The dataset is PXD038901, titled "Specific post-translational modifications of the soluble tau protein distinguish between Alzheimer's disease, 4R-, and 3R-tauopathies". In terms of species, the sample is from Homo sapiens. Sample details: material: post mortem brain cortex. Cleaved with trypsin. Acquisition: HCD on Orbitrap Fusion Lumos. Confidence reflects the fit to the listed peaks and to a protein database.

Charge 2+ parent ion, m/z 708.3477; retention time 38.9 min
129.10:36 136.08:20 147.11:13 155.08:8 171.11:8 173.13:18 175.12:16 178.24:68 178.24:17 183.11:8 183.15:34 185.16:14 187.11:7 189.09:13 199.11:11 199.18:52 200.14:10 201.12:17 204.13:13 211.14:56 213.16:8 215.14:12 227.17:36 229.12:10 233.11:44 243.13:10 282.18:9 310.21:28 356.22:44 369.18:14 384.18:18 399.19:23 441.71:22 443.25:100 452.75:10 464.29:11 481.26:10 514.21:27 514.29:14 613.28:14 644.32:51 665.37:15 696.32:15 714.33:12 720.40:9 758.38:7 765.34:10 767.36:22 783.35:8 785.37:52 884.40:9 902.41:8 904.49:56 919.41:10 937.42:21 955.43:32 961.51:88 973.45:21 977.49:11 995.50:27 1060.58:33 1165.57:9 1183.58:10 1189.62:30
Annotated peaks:
233.11 → y2
443.25 → y4
514.29 → y5
189.09 → b2
902.41 → b9
973.45 → b10
1183.58 → b12
369.18 → b4-H2O
783.35 → b8-H2O
884.40 → b9-H2O
955.43 → b10-H2O
1165.57 → b12-H2O
Shortlist:
#1 STPTAEDVTAPLVD	fairly high
PTMs: none | Elemental formula: C60H98N14O25 | Theoretical neutral mass: 1414.6828 Da | Mass error: -1.3 ppm | Share of listed intensity explained: 19% | Protein: Microtubule-associated protein tau (MAPT, P10636) | Species: Homo sapiens | Neutral mass: 1414.681 Da | Order taken from the database: S1-T2, P3-T9, P11-L12, V13-D14